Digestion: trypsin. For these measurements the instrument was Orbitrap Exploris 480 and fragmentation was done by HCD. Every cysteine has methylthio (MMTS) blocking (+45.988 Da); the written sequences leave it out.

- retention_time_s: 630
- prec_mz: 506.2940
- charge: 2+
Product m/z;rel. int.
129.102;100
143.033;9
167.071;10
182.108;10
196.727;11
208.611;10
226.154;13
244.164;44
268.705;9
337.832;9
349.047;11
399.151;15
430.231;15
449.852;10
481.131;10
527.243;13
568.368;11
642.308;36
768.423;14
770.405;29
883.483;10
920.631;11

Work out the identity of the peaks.
244.164 → y2
430.231 → y4
642.308 → y6
770.405 → y7
883.483 → y8
768.423 → b7
129.102 → y1-18
226.154 → y2-18
527.243 → y5-18
399.151 → PDGE internal

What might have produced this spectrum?
KIKPDGEPK
Certainty: very high